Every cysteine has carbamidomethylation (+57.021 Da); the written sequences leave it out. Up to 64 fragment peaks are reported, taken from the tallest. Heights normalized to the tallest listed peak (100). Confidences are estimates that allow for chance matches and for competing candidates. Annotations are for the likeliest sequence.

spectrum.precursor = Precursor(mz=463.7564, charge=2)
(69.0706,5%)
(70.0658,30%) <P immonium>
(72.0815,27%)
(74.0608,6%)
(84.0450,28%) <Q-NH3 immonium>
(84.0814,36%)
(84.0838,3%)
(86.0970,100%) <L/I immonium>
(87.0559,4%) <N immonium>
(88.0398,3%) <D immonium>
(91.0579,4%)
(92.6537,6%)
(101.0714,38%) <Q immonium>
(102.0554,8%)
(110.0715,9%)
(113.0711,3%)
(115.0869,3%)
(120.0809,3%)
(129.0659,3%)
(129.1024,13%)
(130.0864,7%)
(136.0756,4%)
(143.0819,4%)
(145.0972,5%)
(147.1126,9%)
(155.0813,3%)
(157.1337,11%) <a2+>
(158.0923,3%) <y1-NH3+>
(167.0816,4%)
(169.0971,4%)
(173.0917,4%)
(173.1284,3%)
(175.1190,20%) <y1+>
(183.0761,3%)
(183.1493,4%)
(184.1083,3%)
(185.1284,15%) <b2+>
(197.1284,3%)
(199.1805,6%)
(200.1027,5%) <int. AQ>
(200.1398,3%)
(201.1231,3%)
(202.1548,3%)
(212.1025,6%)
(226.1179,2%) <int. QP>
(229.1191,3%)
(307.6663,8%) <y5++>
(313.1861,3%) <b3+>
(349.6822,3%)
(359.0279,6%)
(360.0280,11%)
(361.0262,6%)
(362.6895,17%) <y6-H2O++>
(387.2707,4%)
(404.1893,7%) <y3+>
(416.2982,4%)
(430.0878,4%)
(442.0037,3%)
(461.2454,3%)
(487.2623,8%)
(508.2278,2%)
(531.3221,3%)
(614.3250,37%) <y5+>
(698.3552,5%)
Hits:
1) IAQPLNDR (likely)

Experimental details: Organism(s): Sparus aurata. Recorded for this sample: material: skin mucus; treatment: hypoxia. The proteins underwent trypsin digestion. What were the spectra measured on? Q Exactive.